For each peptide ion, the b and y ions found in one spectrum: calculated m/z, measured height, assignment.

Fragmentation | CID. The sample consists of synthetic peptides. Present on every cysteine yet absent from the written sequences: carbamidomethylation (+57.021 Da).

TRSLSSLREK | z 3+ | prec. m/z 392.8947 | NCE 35
129.58 119 b2^2
147.11 152 y1
173.10 119 b3^2
258.16 119 b2
273.17 186 y4^2
276.16 51 y2
316.69 271 y5^2
345.19 169 b3
360.21 169 y6^2
373.21 34 b7^2
416.75 17 y7^2
432.26 254 y3
451.26 169 b8^2
458.27 660 b4
460.26 102 y8^2
515.79 999 b9^2
538.31 17 y9^2
545.30 406 b5
632.34 406 b6
719.40 85 y6

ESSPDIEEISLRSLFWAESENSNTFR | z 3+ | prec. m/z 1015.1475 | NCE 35
322.19 90 y2
369.68 20 y6^2
401.17 10 b4
423.24 130 y3
434.20 10 y7^2
516.19 30 b5
537.28 170 y4
542.24 60 y9^2
624.31 310 y5
629.28 60 b6
670.80 200 y11^2
678.84 40 b12^2
722.35 140 b13^2
738.35 659 y6
744.33 220 y12^2
758.32 40 b7
778.89 40 b14^2
800.87 70 y13^2
844.39 170 y14^2
852.43 190 b15^2
867.40 440 y7
887.36 110 b8
922.44 210 y15^2
945.47 180 b16^2
954.43 999 y8
978.98 290 y16^2
980.99 400 b17^2
1000.45 230 b9
1022.50 160 y17^2
1045.51 230 b18^2
1079.04 240 y18^2
1083.47 929 y9
1087.48 40 b10
1089.02 140 b19^2
1143.56 430 y19^2
1153.54 210 b20^2
1154.51 939 y10
1200.56 130 b11
1208.08 779 y20^2
1210.57 190 b21^2
1254.08 210 b22^2
1264.62 210 y21^2
1311.10 110 b23^2
1322.14 70 y22^2
1340.59 539 y11
1356.66 90 b12
1361.63 130 b24^2
1370.66 719 y23^2
1414.18 100 y24^2
1435.16 130 b25^2
1443.70 20 b13
1457.70 30 y25^2
1487.66 370 y12
1556.78 120 b14
1600.74 30 y13
1687.77 170 y14
1703.85 100 b15
1889.93 10 b16

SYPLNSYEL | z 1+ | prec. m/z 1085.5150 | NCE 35
575.28 60 b5
625.28 30 y5
662.31 30 b6
825.38 80 b7
835.42 999 y7
954.42 110 b8

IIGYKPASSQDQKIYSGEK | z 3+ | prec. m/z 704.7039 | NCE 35
227.18 40 b2
284.20 40 b3
333.18 30 y3
372.23 20 b7^2
420.21 70 y4
447.26 60 b4
459.26 10 b9^2
476.76 40 y8^2
523.29 10 b10^2
534.27 20 y9^2
575.36 40 b5
580.80 20 b11^2
583.27 70 y5
598.30 40 y10^2
641.82 80 y11^2
644.83 40 b12^2
672.41 140 b6
685.33 90 y12^2
696.36 380 y6
720.85 30 y13^2
743.45 20 b7
765.42 60 b14^2
769.38 669 y14^2
824.45 100 y7
830.48 30 b8
833.43 230 y15^2
846.95 40 b15^2
890.47 30 b16^2
914.96 90 y16^2
917.51 30 b9
918.98 40 b17^2
943.47 999 y17^2
952.51 50 y8
983.50 150 b18^2
1000.01 110 y18^2
1045.57 30 b10
1067.54 30 y9
1160.59 70 b11
1288.65 10 b12
1537.75 20 y14

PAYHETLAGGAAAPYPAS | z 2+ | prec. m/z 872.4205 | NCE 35
274.14 200 y3
332.16 20 b3
437.20 60 y4
534.26 480 y5
534.76 140 b11^2
570.28 40 b12^2
598.26 20 b5
605.29 260 y6
654.32 40 b14^2
676.33 60 y7
699.31 30 b6
735.85 110 b15^2
747.37 30 y8
784.38 80 b16^2
788.38 10 y16^2
804.39 30 y9
812.39 120 b7
819.90 400 b17^2
861.41 40 y10
883.43 110 b8
932.45 70 y11
940.45 50 b9
997.47 50 b10
1045.53 20 y12
1068.51 180 b11
1139.55 370 b12
1146.58 10 y13
1210.59 999 b13
1307.64 30 b14
1470.70 390 b15

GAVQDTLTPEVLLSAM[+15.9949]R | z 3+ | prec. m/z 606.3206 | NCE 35
175.12 15 y1
228.13 119 b3
297.16 60 y5^2
322.15 60 y2
353.70 104 y6^2
356.19 45 b4
393.19 283 y3
403.23 60 y7^2
467.75 30 y8^2
471.22 60 b5
480.22 820 y4
516.28 60 y9^2
566.81 75 y10^2
572.27 119 b6
593.31 581 y5
623.35 45 y11^2
673.87 45 y12^2
685.35 75 b7
706.39 194 y6
731.38 60 y13^2
786.40 999 b8
795.41 149 y14^2
805.46 30 y7
844.95 15 y15^2
934.50 15 y8
1111.56 15 b11

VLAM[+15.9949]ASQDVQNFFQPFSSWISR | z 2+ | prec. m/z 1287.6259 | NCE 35
561.31 30 y4
648.35 30 y5
717.36 20 b7
735.38 80 y6
832.39 30 b8
882.45 20 y7
931.46 70 b9
979.50 999 y8
1036.99 10 y17^2
1059.51 50 b10
1107.56 280 y9
1173.56 60 b11
1181.55 40 y20^2
1238.09 20 y21^2
1254.63 190 y10
1320.63 70 b12
1401.69 100 y11
1467.69 120 b13
1515.74 150 y12
1595.75 370 b14
1643.80 130 y13
1742.86 50 y14
1839.87 40 b16
1857.89 50 y15
1926.91 20 b17
1985.95 20 y16

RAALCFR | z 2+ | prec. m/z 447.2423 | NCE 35
175.12 370 y1
228.15 60 b2
286.65 20 b5^2
299.18 90 b3
322.19 140 y2
412.27 410 b4
482.22 180 y3
572.30 639 b5
595.30 180 y4
666.34 589 y5
719.37 549 b6
737.38 999 y6

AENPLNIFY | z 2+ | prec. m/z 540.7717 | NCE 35
182.08 410 y1
201.09 40 b2
315.13 120 b3
329.15 709 y2
412.18 50 b4
442.23 689 y3
525.27 999 b5
556.28 769 y4
639.31 809 b6
669.36 50 y5
752.39 579 b7
766.41 220 y6
880.46 40 y7
899.46 649 b8

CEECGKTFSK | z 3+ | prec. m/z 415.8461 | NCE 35
147.11 62 y1
234.14 73 y2
241.63 52 y4^2
290.08 187 b2
305.68 42 y5^2
334.19 198 y6^2
381.21 187 y3
382.64 239 b6^2
414.21 10 y7^2
419.12 21 b3
433.16 42 b7^2
478.73 999 y8^2
482.26 260 y4
506.70 177 b8^2
543.25 395 y9^2
550.21 187 b9^2
579.15 62 b4
610.36 21 y5
636.18 31 b5
667.38 42 y6
764.27 21 b6
865.32 10 b7

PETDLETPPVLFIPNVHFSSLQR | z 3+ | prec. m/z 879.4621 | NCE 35
328.15 20 b3
443.18 80 b4
503.29 30 y4
544.29 10 y9^2
556.26 60 b5
590.33 40 y5
592.81 230 y10^2
649.35 70 y11^2
685.30 110 b6
722.89 60 y12^2
737.39 60 y6
779.43 60 y13^2
786.35 150 b7
874.45 30 y7
926.02 999 y16^2
950.50 20 b17^2
973.52 20 y8
976.54 539 y17^2
1024.03 10 b18^2
1041.06 340 y18^2
1079.53 50 b10
1087.56 10 y9
1097.60 200 y19^2
1155.12 50 y20^2
1184.62 400 y10
1192.61 70 b11
1205.64 310 y21^2
1231.63 20 b22^2
1270.16 20 y22^2
1297.70 40 y11
1339.68 50 b12
1444.77 30 y12
1452.76 60 b13

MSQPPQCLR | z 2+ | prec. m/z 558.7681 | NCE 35
175.12 10 y1
288.20 10 y2
337.18 40 y5^2
347.14 90 b3
385.70 280 y6^2
444.19 20 b4
448.23 40 y3
449.73 110 y7^2
493.25 40 y8^2
541.24 50 b5
669.30 20 b6
673.35 70 y5
770.40 999 y6
898.46 20 y7
942.42 20 b8
985.49 10 y8

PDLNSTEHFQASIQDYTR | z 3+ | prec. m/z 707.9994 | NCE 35
213.09 80 b2
276.17 20 y2
277.63 10 y4^2
326.17 90 b3
341.66 10 y5^2
398.20 30 y6^2
439.23 240 y3
440.21 80 b4
447.70 100 b8^2
477.24 10 y8^2
521.24 50 b9^2
527.25 20 b5
554.26 210 y4
585.26 220 b10^2
614.80 30 y10^2
620.78 180 b11^2
664.30 150 b12^2
682.32 450 y5
683.33 280 y11^2
720.84 50 b13^2
747.85 50 y12^2
757.34 30 b7
784.87 60 b14^2
795.40 260 y6
798.38 50 y13^2
842.38 500 b15^2
882.43 320 y7
894.40 160 b8
898.91 629 y15^2
953.47 390 y8
955.46 999 y16^2
1012.97 569 y17^2
1041.46 40 b9
1081.53 110 y9
1169.52 30 b10
1228.60 50 y10
1327.59 20 b12

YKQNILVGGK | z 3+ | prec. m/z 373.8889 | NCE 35
147.11 10 y1
180.62 50 y4^2
237.16 110 y5^2
261.16 310 y3
292.17 30 b2
293.70 60 y6^2
324.18 609 b5^2
360.22 999 y4
380.72 130 b6^2
414.75 40 y8^2
430.26 160 b7^2
473.31 809 y5
478.80 40 y9^2
534.27 90 b4
647.35 200 b5
760.44 40 b6